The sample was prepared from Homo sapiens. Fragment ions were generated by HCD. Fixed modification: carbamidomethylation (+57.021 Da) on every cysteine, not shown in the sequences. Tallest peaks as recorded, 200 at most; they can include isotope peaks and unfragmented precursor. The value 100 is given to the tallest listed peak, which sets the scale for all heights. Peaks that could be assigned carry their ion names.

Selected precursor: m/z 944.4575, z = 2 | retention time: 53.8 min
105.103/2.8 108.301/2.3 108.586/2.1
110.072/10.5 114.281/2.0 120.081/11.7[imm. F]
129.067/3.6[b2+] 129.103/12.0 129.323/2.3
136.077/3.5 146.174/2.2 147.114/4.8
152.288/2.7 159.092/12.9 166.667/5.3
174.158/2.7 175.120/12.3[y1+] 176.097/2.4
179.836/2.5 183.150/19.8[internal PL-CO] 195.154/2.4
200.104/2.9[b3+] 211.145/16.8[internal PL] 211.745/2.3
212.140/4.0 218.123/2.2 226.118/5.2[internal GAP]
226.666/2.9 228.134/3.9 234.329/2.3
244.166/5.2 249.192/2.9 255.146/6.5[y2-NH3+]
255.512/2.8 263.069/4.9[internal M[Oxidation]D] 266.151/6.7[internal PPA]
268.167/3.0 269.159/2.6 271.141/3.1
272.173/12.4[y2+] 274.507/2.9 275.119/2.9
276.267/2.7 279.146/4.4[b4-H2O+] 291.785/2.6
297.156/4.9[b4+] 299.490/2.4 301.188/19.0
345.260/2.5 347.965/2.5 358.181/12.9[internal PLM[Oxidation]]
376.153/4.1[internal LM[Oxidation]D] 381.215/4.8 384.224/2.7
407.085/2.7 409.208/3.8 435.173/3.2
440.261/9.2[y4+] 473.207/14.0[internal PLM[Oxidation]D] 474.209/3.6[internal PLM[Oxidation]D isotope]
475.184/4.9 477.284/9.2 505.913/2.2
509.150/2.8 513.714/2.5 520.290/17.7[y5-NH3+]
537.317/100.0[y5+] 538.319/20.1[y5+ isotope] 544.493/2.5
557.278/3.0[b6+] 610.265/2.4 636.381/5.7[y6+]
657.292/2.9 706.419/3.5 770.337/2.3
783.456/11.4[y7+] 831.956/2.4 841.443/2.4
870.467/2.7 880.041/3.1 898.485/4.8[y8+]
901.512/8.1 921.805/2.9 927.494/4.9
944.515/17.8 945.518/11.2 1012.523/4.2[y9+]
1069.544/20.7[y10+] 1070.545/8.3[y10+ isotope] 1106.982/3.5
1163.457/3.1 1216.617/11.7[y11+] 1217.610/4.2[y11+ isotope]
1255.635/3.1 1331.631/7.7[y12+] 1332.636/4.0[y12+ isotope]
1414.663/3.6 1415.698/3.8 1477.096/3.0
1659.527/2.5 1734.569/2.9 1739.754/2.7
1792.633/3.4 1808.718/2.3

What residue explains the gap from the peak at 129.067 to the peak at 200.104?
Between the peaks lies a gap of 71.037, matching alanine (A), for which the residue mass is 71.037.

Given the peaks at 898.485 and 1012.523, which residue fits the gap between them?
That is a gap of 114.038, so it matches asparagine (N) (residue mass 114.043).

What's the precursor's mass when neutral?
The expression (m/z − 1.00728) × 2 evaluates to 1886.900 Da.

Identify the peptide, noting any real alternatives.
{"AGAPLM[Oxidation]DFGNDFVPPAPR": 0.99}

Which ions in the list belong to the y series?
y1, y2, y4, y5, y6, y7, y8, y9, y10, y11 and y12.

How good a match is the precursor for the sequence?
Against the calculated m/z of 944.4565, the error is +1.0 ppm.

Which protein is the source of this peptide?
Reticulon-4 (RTN4, Q9NQC3), residues 74 to 91.